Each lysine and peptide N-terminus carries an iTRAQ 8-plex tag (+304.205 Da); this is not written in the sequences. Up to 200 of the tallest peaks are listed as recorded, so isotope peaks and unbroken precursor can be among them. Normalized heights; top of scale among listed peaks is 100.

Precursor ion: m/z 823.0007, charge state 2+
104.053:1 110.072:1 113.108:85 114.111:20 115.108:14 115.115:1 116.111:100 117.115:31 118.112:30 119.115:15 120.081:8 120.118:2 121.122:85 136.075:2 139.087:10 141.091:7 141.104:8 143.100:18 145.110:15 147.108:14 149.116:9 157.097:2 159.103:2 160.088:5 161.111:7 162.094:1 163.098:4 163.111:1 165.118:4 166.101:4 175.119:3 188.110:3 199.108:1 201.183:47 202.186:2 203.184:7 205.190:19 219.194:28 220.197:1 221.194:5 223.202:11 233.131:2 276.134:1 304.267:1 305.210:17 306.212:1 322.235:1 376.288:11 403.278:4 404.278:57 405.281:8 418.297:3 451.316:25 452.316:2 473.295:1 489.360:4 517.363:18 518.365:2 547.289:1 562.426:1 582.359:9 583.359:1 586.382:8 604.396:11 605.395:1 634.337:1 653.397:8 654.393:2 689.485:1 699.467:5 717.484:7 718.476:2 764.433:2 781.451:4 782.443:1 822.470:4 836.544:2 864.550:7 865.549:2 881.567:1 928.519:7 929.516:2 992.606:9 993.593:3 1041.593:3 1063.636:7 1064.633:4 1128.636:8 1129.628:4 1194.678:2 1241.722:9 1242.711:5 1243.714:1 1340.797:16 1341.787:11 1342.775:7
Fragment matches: 451.316: y1 +K; 582.359: y2 +M; 653.397: y3 +A; 781.451: y4 +Q; 928.519: y5 +F; 1041.593: y6 +L; 1128.636: y7 +S; 1241.722: y8 +I; 404.278: b1 +V; 517.363: b2 +I; 604.396: b3 +S; 717.484: b4 +L; 864.550: b5 +F; 992.606: b6 +Q; 1063.636: b7 +A; 1194.678: b8 +M; 764.433: y4-NH3; 586.382: b3-H2O; 699.467: b4-H2O; 376.288: a1; 489.360: a2; 689.485: a4; 276.134: int FQ; 104.053: Imm-M; 305.210: tag ion; 113.108: reporter ion; 114.111: reporter ion; 115.108: reporter ion; 115.115: reporter ion; 116.111: reporter ion; 117.115: reporter ion; 118.112: reporter ion; 119.115: reporter ion; 120.118: reporter ion; 121.122: reporter ion; 306.212: tag ion M+1; 405.281: b1 M+1; 452.316: y1 M+1; 518.365: b2 M+1; 583.359: y2 M+1; 605.395: b3 M+1; 865.549: b5 M+1; 929.516: y5 M+1; 1064.633: b7 M+1
Best match: VISLFQAMK (confidence 99%)
Mods: only the fixed ones; Explained intensity: 67%; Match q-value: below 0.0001; Species: Acanthochromis polyacanthus; Observed mass: 1643.987 Da; Order not fixed by the main ion series: none

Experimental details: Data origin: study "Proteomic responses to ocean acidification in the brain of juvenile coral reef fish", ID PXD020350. The sample was taken from Acanthochromis polyacanthus. Sample conditions: material: whole brain; time: juvenile, 5 weeks old; extract: protein, tryptic peptides, SCX fractionated; mixed channels: control and elevated CO2 (short-term, long-term, inter-generational) for sensitive and tolerant parental phenotypes. Proteolytic enzyme: trypsin. Data were collected on Q Exactive HF.